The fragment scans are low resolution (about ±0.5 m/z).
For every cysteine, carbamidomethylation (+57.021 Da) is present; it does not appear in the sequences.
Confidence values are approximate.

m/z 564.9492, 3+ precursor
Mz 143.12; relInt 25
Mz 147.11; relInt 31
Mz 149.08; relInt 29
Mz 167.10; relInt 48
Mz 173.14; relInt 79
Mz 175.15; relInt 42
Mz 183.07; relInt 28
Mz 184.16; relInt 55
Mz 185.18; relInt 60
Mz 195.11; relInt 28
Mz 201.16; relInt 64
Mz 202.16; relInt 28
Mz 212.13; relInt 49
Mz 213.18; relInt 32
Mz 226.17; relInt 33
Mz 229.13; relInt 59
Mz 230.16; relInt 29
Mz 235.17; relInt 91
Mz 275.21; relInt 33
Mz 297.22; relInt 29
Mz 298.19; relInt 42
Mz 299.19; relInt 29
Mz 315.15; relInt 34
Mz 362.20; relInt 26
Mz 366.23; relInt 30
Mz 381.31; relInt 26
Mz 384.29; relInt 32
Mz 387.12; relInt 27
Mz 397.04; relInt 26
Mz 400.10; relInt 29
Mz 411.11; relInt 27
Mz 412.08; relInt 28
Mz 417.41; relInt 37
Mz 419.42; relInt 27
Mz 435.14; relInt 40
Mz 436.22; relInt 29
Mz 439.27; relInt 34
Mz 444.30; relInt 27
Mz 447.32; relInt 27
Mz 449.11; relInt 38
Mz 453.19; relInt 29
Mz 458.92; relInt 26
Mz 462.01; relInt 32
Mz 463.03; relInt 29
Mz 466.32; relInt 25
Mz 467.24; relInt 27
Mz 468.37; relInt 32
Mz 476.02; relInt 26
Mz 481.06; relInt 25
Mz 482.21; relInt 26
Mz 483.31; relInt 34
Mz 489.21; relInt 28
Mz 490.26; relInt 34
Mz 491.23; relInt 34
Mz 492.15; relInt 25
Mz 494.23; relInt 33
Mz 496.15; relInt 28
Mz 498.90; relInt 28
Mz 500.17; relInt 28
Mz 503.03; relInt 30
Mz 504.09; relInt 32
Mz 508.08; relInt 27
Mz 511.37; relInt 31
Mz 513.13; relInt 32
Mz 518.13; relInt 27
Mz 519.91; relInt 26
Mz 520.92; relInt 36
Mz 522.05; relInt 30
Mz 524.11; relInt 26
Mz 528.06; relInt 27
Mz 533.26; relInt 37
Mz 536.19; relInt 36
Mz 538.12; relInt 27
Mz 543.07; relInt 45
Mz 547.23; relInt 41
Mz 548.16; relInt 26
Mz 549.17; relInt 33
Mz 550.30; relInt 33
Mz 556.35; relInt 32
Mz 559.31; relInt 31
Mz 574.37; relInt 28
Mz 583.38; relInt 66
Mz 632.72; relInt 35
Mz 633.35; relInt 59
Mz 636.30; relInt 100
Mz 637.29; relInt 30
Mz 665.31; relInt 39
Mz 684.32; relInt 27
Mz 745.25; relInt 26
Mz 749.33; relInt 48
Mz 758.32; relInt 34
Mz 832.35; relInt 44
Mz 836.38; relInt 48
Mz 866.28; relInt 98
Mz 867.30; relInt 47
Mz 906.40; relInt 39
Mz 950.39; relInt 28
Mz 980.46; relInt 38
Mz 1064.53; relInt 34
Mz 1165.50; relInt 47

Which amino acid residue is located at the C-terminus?
It is lysine (K).

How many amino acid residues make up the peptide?
15 amino acid residues.

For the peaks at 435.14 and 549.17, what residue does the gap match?
The spacing comes out at 114.03. That corresponds to asparagine (N), residue mass 114.04.

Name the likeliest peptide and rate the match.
{"NNSIVTNNSISNCKK": 0.99}

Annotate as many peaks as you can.
147.11  y1+
275.21  y2+
435.14  y3+
549.17  y4+
636.30  y5+
749.33  y6+
836.38  y7+
950.39  y8+
476.02  y8++
1064.53  y9+
1165.50  y10+
583.38  y10++
632.72  y11++
489.21  y13+++
229.13  b2+
574.37  y10-H2O++
411.11  b4-H2O+
637.29  y5+ isotope

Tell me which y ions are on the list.
y1, y2, y3, y4, y5, y6, y7, y8, y9, y10, y11 and y13.

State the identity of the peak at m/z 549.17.
Identity of m/z 549.17: y4+ - the last 4 residues (NCKK), charge 1+.

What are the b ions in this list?
b2.